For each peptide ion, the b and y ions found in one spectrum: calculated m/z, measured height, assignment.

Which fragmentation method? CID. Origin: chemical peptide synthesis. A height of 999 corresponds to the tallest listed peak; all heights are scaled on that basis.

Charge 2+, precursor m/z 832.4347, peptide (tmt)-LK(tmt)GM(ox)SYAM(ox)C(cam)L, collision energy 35
292.13 [180] [y2]
343.25 [110] [b1]
439.17 [180] [y3]
496.30 [80] [b5^2+]
510.21 [80] [y4]
577.84 [410] [b6^2+]
613.35 [889] [b7^2+]
661.31 [10] [y9^2+]
673.27 [110] [y5]
686.87 [689] [b8^2+]
700.51 [350] [b2]
757.53 [250] [b3]
760.30 [160] [y6]
766.89 [999] [b9^2+]
904.57 [140] [b4]
907.34 [20] [y7]
964.36 [100] [y8]
991.60 [100] [b5]
1154.66 [270] [b6]
1225.70 [370] [b7]
1321.62 [110] [y9]
1372.74 [130] [b8]

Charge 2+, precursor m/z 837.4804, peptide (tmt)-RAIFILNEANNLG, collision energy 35
386.27 [40] [b1]
417.21 [10] [y4]
457.31 [20] [b2]
472.32 [20] [b6^2+]
488.25 [20] [y5]
529.34 [70] [b7^2+]
570.39 [80] [b3]
593.86 [190] [b8^2+]
617.29 [10] [y6]
629.38 [90] [b9^2+]
686.40 [380] [b10^2+]
717.46 [150] [b4]
731.33 [30] [y7]
743.42 [899] [b11^2+]
799.96 [999] [b12^2+]
830.54 [30] [b5]
943.63 [130] [b6]
957.50 [30] [y9]
1057.67 [80] [b7]
1104.57 [40] [y10]
1186.71 [70] [b8]
1217.65 [10] [y11]
1257.75 [70] [b9]
1288.69 [20] [y12]
1371.79 [50] [b10]
1485.84 [20] [b11]

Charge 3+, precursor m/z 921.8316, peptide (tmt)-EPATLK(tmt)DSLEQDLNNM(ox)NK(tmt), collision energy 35
359.21 [250] [b1]
376.28 [166] [y1]
490.32 [83] [y2]
607.36 [999] [b7^2+]
650.88 [83] [b8^2+]
707.42 [166] [b9^2+]
741.43 [83] [b5]
751.40 [83] [y4]
771.94 [333] [b10^2+]
835.97 [83] [b11^2+]
865.44 [166] [y5]
893.49 [749] [b12^2+]
950.03 [166] [b13^2+]
978.52 [333] [y6]
1007.05 [250] [b14^2+]
1064.07 [250] [b15^2+]
1093.55 [83] [y7]
1194.61 [250] [b17^2+]
1203.14 [416] [y17^2+]
1221.61 [83] [y8]
1550.77 [166] [y11]

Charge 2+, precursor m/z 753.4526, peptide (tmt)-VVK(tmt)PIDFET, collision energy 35
329.24 [60] [b1]
428.31 [40] [b2]
498.35 [70] [b5^2+]
555.87 [999] [b6^2+]
629.40 [120] [b7^2+]
693.92 [450] [b8^2+]
721.34 [140] [y6]
785.56 [80] [b3]
995.70 [10] [b5]
1078.60 [50] [y7]
1110.73 [10] [b6]
1177.67 [80] [y8]

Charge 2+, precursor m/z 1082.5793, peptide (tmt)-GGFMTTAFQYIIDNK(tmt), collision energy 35
344.21 [60] [b2]
376.28 [140] [y1]
490.32 [999] [y2]
491.28 [340] [b3]
605.35 [260] [y3]
622.32 [240] [b4]
718.43 [350] [y4]
723.37 [250] [b5]
824.42 [290] [b6]
831.51 [270] [y5]
837.44 [10] [y12^2+]
895.45 [470] [b7]
939.49 [10] [y14^2+]
994.58 [410] [y6]
1042.52 [420] [b8]
1122.64 [180] [y7]
1170.58 [450] [b9]
1269.70 [390] [y8]
1333.64 [400] [b10]
1340.74 [260] [y9]
1441.79 [220] [y10]
1446.73 [390] [b11]
1542.84 [210] [y11]
1559.81 [230] [b12]
1673.88 [110] [y12]
1674.84 [809] [b13]
1788.88 [80] [b14]
1820.95 [30] [y13]
1877.97 [20] [y14]

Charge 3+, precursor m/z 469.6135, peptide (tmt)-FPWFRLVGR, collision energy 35
175.12 [150] [y1]
222.65 [10] [y4^2+]
232.14 [170] [y2]
300.70 [50] [y5^2+]
331.21 [340] [y3]
374.23 [70] [y6^2+]
377.24 [689] [b1]
444.29 [789] [y4]
474.29 [80] [b2]
482.27 [300] [b5^2+]
515.80 [999] [y8^2+]
538.82 [170] [b6^2+]
588.35 [450] [b7^2+]
600.39 [20] [y5]
616.86 [779] [b8^2+]
660.37 [659] [b3]
747.46 [10] [y6]
807.44 [110] [b4]
1030.59 [20] [y8]
1076.62 [20] [b6]

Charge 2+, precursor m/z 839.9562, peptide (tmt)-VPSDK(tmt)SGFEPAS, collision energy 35
274.14 [20] [y3]
329.24 [200] [b1]
426.29 [10] [b2]
536.82 [20] [b6^2+]
565.33 [30] [b7^2+]
627.31 [10] [y10^2+]
628.35 [260] [b4]
638.87 [160] [b8^2+]
675.84 [110] [y11^2+]
694.30 [30] [y7]
703.39 [999] [b9^2+]
751.92 [120] [b10^2+]
787.43 [210] [b11^2+]
985.61 [10] [b5]
1051.56 [250] [y8]
1276.73 [20] [b8]
1350.67 [450] [y11]
1405.77 [60] [b9]

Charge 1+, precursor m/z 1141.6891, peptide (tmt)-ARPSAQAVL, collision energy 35
457.31 [398] [b2]
554.36 [86] [b3]
641.39 [54] [b4]
685.39 [150] [y7]
712.43 [172] [b5]
840.49 [204] [b6]
841.49 [236] [y8]
911.53 [430] [b7]
1010.59 [999] [b8]

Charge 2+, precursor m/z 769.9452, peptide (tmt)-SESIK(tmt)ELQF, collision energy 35
317.20 [40] [b1]
446.24 [120] [b2]
447.27 [20] [y5^2+]
502.31 [170] [b5^2+]
533.28 [60] [b3]
566.83 [719] [b6^2+]
623.38 [689] [b7^2+]
646.36 [70] [b4]
687.41 [999] [b8^2+]
893.53 [120] [y5]
1003.62 [30] [b5]
1006.61 [40] [y6]
1093.65 [150] [y7]
1132.66 [50] [b6]
1222.69 [50] [y8]
1245.75 [50] [b7]

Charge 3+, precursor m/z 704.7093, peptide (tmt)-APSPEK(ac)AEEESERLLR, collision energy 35
279.20 [130] [y4^2+]
288.20 [10] [y2]
301.21 [140] [b1]
343.72 [10] [y5^2+]
387.24 [80] [y6^2+]
401.29 [50] [y3]
441.25 [40] [b6^2+]
451.76 [110] [y7^2+]
476.77 [30] [b7^2+]
485.29 [110] [b3]
516.28 [190] [y8^2+]
541.29 [30] [b8^2+]
557.39 [20] [y4]
580.80 [20] [y9^2+]
582.34 [10] [b4]
605.81 [10] [b9^2+]
616.32 [30] [y10^2+]
670.33 [20] [b10^2+]
686.43 [30] [y5]
711.39 [70] [b5]
713.85 [20] [b11^2+]
773.46 [30] [y6]
814.42 [70] [y13^2+]
856.42 [140] [b13^2+]
857.93 [50] [y14^2+]
881.49 [70] [b6]
902.51 [20] [y7]
906.46 [999] [y15^2+]
912.96 [70] [b14^2+]
952.53 [60] [b7]
969.50 [440] [b15^2+]
1031.55 [20] [y8]
1081.57 [80] [b8]
1210.62 [40] [b9]
1339.66 [20] [b10]
1555.73 [30] [b12]

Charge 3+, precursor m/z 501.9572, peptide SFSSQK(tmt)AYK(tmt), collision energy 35
188.64 [20] [y1^2+]
235.11 [140] [b2]
270.17 [20] [y2^2+]
305.69 [20] [y3^2+]
322.14 [60] [b3]
376.28 [789] [y1]
409.17 [60] [b4]
447.75 [529] [b6^2+]
483.27 [779] [b7^2+]
484.32 [999] [y4^2+]
537.23 [110] [b5]
539.34 [979] [y2]
548.35 [270] [y5^2+]
564.80 [649] [b8^2+]
591.87 [509] [y6^2+]
610.38 [809] [y3]
635.38 [519] [y7^2+]